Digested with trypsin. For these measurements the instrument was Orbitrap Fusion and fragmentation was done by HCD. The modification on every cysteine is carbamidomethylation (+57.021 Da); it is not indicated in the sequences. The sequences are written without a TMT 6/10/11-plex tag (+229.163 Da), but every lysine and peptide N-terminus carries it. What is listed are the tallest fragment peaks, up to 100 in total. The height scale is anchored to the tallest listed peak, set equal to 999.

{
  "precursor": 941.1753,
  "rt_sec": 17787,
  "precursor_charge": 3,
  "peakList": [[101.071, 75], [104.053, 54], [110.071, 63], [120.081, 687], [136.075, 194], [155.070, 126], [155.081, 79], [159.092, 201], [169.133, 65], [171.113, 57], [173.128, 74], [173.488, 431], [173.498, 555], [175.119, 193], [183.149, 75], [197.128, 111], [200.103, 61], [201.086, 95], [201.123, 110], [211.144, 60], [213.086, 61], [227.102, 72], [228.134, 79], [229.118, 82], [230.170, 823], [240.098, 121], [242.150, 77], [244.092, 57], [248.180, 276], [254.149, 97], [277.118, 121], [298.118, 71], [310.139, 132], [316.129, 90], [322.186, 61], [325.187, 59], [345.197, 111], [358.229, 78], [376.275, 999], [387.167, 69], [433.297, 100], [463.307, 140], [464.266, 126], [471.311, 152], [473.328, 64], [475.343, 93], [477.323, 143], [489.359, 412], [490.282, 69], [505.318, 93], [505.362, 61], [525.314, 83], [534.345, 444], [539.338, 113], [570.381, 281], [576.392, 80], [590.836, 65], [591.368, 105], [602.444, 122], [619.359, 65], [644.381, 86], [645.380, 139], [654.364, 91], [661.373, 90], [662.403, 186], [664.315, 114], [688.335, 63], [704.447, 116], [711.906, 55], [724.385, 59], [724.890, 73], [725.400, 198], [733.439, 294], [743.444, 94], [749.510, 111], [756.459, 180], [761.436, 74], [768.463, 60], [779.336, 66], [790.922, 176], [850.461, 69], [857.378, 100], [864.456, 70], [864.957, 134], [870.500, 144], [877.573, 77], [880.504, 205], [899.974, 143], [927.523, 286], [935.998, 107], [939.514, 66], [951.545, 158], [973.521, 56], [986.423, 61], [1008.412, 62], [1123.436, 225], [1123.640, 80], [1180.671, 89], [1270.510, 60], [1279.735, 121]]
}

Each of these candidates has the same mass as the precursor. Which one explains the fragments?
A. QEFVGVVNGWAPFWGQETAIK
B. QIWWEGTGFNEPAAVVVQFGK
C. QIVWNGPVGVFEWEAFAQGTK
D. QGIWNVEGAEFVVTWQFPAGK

QIVWNGPVGVFEWEAFAQGTK, choice C.

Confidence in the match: 0.99
Identified fragments: 376.275 (y1) | 230.170 (intact tag) | 120.081 (imm. F) | 534.345 (y3) | 733.439 (y5) | 927.523 (b6) | 570.381 (b3) | 880.504 (y6) | 159.092 (imm. W) | 662.403 (y4) | 756.459 (b4) | 951.545 (y7) | 471.311 (b2) | 870.500 (b5) | 477.323 (y2) | 645.380 (y4-NH3) | 1279.735 (b10) | 254.149 (internal-GPV) | 1180.671 (b9) | 1123.640 (b8) | 358.229 (b1) | 101.071 (imm. Q) | 387.167 (internal-WEA)